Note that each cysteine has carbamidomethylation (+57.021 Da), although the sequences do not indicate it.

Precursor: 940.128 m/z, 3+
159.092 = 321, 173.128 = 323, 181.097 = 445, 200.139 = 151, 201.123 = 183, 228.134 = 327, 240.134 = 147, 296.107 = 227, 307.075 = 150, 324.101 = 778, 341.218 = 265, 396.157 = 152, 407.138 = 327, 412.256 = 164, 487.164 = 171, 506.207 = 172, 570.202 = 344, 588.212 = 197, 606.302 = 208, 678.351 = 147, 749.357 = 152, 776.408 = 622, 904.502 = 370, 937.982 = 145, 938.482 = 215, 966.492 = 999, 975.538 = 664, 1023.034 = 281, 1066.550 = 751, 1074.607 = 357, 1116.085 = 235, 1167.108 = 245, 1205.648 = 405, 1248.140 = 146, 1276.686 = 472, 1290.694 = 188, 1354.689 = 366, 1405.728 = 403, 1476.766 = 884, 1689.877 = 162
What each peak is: 606.302 -> y5, 776.408 -> y7 +GL, 904.502 -> y8 +K, 975.538 -> y9 +A, 1074.607 -> y10 +V, 1205.648 -> y11 +M, 1276.686 -> y12 +A, 1405.728 -> y13 +E, 1476.766 -> y14 +A, 1689.877 -> y16 +NV, 937.982 -> y18^2+ +GQ, 966.492 -> y19^2+ +G, 1023.034 -> y20^2+ +I, 1066.550 -> y21^2+ +S, 1116.085 -> y22^2+ +V, 1248.140 -> y24^2+ +YT, 324.101 -> b2 +YC, 487.164 -> b3 +Y, 588.212 -> b4 +T, 570.202 -> b4-18, 296.107 -> a2, 173.128 -> int. TV-28, 200.139 -> int. AK, 201.123 -> int. TV, 228.134 -> int. IGG, 938.482 -> y18^2+ M+1
Interpretation: YCYTVSIGGQNVAEAMVAKGLATCVR, high
Monoisotopic mass: 2817.3612 Da
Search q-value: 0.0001
Protein's organism: Drosophila melanogaster

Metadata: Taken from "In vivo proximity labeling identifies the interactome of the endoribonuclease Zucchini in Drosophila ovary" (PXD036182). The sample is from Drosophila melanogaster. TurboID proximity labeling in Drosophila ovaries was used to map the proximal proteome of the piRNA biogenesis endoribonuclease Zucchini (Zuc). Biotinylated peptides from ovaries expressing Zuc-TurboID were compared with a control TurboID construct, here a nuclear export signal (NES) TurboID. The sample: material: ovary; genotype: transgenic Zucchini-TurboID; treatment: bait: Zucchini-TurboID; extract: streptavidin-enriched biotinylated peptides. Cleaved with trypsin. Instrument used: Orbitrap Eclipse. Fragmentation used: HCD.